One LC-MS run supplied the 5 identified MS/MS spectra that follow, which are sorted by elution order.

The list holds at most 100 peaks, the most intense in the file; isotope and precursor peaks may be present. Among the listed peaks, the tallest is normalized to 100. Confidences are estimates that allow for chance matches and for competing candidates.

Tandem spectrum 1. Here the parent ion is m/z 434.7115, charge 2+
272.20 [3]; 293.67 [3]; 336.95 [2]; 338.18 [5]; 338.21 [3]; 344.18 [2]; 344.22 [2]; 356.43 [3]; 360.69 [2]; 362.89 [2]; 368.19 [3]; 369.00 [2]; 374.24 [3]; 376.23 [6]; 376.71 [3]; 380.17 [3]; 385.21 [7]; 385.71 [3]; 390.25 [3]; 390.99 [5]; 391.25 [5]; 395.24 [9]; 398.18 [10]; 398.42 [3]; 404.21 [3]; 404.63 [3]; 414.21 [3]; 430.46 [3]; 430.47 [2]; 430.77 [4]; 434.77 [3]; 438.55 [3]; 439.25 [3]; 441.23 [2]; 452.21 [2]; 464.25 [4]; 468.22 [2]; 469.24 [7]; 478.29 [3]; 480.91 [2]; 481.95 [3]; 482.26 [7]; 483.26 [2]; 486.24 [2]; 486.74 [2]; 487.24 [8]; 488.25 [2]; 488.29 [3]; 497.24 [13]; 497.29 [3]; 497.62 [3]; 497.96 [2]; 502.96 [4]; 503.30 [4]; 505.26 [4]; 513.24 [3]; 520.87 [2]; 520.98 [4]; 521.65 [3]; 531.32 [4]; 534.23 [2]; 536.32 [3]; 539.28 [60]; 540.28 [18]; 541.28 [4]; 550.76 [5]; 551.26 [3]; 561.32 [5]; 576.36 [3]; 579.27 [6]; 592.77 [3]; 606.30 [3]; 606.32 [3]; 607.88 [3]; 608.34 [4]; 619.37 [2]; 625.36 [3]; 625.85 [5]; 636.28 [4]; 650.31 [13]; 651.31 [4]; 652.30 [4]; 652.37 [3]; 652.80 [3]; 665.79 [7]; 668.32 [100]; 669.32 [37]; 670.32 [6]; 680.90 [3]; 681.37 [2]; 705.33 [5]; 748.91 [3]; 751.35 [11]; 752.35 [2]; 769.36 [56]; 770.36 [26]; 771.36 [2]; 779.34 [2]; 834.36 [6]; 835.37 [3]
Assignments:
ion	m/z
y2	338.18
y3	395.24
y4-H2O	464.25
y4	482.26
y4 M+1	483.26
b6-H2O	513.24
b6	531.32
y5	539.28
y5 M+1	540.28
y6-H2O	650.31
y6	668.32
y6 M+1	669.32
y7-H2O	751.35
y7	769.36
y7 M+1	770.36
Plausible peptides:
1. VTEGSGRY	99%

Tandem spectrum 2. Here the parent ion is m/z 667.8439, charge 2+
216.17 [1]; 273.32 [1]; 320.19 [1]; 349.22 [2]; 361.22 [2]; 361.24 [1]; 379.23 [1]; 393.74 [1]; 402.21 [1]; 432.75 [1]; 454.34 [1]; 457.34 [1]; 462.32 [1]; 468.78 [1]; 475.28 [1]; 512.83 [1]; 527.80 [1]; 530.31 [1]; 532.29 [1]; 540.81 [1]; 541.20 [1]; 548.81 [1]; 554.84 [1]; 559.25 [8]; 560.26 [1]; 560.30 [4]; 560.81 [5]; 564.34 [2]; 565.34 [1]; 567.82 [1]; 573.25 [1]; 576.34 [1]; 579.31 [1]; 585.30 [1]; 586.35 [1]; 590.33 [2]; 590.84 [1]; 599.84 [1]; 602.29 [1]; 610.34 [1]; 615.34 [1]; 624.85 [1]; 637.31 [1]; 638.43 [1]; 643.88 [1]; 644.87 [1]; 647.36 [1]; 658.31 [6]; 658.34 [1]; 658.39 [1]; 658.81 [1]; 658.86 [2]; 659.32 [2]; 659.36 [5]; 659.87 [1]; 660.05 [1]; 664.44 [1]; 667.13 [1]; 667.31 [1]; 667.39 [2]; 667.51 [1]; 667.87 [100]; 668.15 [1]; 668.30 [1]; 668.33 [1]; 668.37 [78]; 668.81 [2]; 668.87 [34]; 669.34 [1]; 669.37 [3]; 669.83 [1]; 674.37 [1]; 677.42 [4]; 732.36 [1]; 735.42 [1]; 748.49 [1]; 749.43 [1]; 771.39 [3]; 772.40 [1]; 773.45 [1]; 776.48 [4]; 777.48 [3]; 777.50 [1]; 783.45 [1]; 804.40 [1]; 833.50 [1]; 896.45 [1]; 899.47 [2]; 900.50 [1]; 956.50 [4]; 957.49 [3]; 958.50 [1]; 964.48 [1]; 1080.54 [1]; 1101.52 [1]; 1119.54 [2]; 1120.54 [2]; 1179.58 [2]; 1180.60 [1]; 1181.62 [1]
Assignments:
ion	m/z
b2	216.17
b3-H2O	361.22
b3	379.23
y5-H2O	541.20
y5	559.25
y5 M+1	560.26
b5	564.34
b5 M+1	565.34
y6	658.31
prec-H2O^2+	658.86
b6	677.42
a7	748.49
y7	771.39
y7 M+1	772.40
b7	776.48
b8	833.50
y8	899.47
y8 M+1	900.50
y9	956.50
y9 M+1	957.49
b10	1080.54
y10-H2O	1101.52
y10	1119.54
y10 M+1	1120.54
b11	1179.58
b11 M+1	1180.60
Plausible peptides:
1. SKYGKIVGC(cam)SVH	99%

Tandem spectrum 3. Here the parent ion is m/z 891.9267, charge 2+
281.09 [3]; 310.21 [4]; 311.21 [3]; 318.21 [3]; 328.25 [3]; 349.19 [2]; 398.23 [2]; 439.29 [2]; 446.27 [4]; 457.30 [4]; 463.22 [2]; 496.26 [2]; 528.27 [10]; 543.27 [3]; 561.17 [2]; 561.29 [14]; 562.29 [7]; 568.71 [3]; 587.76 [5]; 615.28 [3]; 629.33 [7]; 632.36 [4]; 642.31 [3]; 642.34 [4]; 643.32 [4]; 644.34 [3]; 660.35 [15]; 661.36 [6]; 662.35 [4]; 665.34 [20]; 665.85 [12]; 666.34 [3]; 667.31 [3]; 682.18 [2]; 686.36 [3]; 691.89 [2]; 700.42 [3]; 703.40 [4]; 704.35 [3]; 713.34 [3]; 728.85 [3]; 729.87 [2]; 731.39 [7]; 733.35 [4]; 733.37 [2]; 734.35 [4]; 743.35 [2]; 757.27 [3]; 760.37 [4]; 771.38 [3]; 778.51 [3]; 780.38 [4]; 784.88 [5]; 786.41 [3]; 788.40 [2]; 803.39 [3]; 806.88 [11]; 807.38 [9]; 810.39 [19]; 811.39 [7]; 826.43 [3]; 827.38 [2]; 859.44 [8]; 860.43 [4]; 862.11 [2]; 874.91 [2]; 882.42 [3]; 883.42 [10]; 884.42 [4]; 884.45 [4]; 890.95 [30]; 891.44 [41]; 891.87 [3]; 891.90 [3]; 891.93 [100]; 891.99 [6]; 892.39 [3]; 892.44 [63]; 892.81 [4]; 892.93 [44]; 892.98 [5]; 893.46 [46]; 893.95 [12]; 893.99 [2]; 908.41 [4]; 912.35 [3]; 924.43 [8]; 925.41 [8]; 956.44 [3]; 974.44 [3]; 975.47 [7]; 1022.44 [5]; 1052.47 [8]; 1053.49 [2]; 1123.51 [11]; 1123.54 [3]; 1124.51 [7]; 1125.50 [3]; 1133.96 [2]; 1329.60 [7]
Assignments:
ion	m/z
y2	310.21
b3	318.21
b4	446.27
y4	528.27
b5-H2O	543.27
b5	561.29
a6	632.36
b6	660.35
b6 M+1	661.36
a7	703.40
b7	731.39
y13^2+	733.35
y14^2+	806.88
y7	810.39
y7 M+1	811.39
b8	859.44
b8 M+1	860.43
y8	924.43
b9-NH3	956.44
y9	1052.47
y10	1123.51
Plausible peptides:
1. VAFQDVAQNPANMSKY	99%

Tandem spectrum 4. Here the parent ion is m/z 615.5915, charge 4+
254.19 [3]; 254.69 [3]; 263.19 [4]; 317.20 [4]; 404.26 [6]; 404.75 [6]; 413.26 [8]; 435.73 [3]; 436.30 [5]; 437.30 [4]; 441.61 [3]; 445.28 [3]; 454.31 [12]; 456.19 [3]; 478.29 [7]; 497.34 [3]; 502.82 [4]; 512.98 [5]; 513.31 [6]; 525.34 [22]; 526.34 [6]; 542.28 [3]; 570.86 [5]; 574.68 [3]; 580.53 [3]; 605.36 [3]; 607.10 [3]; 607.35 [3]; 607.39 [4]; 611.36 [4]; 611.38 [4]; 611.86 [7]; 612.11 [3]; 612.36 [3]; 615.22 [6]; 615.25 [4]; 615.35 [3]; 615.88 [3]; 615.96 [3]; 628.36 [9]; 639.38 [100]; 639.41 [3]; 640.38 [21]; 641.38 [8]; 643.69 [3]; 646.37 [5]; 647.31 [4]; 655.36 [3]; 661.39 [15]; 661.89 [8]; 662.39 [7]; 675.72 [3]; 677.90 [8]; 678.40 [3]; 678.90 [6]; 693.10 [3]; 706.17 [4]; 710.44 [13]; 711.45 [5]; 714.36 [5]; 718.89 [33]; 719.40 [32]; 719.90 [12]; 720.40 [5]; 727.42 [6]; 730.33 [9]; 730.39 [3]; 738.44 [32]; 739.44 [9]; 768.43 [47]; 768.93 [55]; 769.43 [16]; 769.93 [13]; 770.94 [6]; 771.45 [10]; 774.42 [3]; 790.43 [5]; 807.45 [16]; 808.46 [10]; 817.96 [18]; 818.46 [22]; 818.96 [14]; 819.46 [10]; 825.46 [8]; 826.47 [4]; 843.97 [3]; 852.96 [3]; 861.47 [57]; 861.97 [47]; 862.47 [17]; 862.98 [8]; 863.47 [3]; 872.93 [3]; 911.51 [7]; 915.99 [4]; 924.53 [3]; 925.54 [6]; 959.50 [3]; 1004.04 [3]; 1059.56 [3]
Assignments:
ion	m/z
b4	454.31
y4	478.29
b5	525.34
b5 M+1	526.34
b6	639.38
y11^2+	661.39
y12^2+	718.89
b7	738.44
b7 M+1	739.44
y13^2+	768.43
b8-H2O	807.45
y14^2+	817.96
b8	825.46
b8 M+1	826.47
y15^2+	861.47
b9	924.53
Plausible peptides:
1. RVPTANVSVVDLTCRLEKPAKY	99%

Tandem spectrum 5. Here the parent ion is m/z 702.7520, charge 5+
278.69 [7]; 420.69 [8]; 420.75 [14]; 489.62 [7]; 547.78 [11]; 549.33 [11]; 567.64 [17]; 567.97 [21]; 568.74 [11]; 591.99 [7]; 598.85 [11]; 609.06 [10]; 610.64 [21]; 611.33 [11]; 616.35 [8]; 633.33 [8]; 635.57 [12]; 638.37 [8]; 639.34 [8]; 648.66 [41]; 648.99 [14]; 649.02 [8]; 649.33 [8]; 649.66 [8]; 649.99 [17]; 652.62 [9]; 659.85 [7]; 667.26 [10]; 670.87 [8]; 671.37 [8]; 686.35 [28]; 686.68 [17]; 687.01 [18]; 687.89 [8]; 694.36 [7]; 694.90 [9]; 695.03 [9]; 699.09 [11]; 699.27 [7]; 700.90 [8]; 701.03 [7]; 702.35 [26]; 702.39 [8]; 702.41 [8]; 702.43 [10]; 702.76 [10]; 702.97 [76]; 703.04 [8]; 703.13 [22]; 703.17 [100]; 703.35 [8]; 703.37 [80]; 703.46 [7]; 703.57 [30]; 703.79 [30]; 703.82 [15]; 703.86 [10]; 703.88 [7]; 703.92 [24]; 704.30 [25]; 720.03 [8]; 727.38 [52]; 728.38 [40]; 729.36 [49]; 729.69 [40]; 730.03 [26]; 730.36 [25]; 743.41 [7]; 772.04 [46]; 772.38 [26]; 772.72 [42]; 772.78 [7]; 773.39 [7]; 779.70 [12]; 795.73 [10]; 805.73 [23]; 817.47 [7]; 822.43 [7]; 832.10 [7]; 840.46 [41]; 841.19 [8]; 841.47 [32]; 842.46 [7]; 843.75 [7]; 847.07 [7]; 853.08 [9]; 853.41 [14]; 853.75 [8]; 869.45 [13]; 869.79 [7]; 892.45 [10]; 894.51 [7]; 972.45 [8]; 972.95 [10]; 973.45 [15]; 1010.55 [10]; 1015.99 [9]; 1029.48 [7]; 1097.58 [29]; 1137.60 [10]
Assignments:
ion	m/z
y18^3+ or b17^3+	686.35
prec-H2O^5+	699.27
y6	727.38
y19^3+ or b18^3+	729.36
b19^3+	772.38
y7-H2O	822.43
y7	840.46
y15^2+	841.19
b16^2+	972.45
y9	1010.55
y10	1097.58
Plausible peptides:
1. IRRVTNDARENEMDENLEQVSGIIGNLRHM	99%

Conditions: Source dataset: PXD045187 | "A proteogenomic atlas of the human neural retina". The biological source of the sample is Homo sapiens. Proteogenomic atlas of the healthy human neural retina, combining long-read RNA sequencing, whole-genome sequencing and shotgun proteomics to find novel transcript and protein isoforms. Neural retina from three donors without visual impairment was digested with several proteases to maximise coverage and searched against a custom database of predicted novel open reading frames. The sample: material: neural retina; clinical group: healthy (no visual impairment). Digestion: chymotrypsin. The data come from timsTOF Pro 2. Fragment tolerance: 0.5 m/z.